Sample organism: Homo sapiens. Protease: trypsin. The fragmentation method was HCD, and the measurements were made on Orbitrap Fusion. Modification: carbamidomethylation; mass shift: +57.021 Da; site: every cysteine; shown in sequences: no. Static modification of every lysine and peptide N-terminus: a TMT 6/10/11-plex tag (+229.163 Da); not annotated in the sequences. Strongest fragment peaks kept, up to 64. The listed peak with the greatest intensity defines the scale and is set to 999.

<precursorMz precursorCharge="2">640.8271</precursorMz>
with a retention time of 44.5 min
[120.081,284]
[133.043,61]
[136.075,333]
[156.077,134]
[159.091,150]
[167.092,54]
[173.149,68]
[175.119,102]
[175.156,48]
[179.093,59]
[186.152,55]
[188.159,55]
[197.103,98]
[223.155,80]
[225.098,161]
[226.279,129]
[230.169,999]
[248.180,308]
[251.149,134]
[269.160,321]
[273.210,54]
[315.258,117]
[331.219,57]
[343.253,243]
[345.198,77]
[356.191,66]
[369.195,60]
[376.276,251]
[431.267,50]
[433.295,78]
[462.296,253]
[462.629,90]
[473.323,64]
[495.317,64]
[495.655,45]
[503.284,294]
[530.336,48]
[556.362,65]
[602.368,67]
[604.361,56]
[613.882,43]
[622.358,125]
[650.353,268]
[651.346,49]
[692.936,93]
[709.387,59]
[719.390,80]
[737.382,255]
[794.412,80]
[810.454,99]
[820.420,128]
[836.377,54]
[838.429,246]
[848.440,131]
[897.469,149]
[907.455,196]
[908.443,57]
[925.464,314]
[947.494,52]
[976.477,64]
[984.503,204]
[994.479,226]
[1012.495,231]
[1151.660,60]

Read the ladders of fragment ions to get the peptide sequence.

Precursor m/z = 640.8271, charge = 2+, neutral mass = 1279.640 Da.

Take a proton (1.007) as the start and read the b series from the N-terminus:
b1 343.253: +342.246 = L/I with the terminal +229.16
b2 503.284: +160.031 = C(+57.02)
b3 650.353: +147.069 = F
b4 737.382: +87.029 = S
b5 838.429: +101.047 = T
b6 925.464: +87.035 = S
b7 1012.495: +87.031 = S
How far from the last b ion to MH+ minus water? 250.14 = perhaps H + L/I (order unknown)

Reading, N- to C-terminus: LCFSTSS<250.14> (unresolved stretches are given as masses). I and L are not distinguished.

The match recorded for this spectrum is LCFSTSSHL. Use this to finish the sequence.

The gap of 250.14 is HL, calculated 250.143.
Total: 1279.643 Da calculated, 1279.640 Da from the precursor.

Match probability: 0.99
Assignments: 120.081 -> immonium F | 133.043 -> immonium C(cam) | 230.169 -> tag ion | 251.149 -> y2-H2O | 269.160 -> y2 | 315.258 -> a1 | 343.253 -> b1 | 356.191 -> y3 | 503.284 -> b2 | 622.358 -> a3 | 650.353 -> b3 | 709.387 -> a4 | 737.382 -> b4 | 820.420 -> b5-H2O | 838.429 -> b5 | 897.469 -> a6 | 907.455 -> b6-H2O | 925.464 -> b6 | 984.503 -> a7 | 994.479 -> b7-H2O | 1012.495 -> b7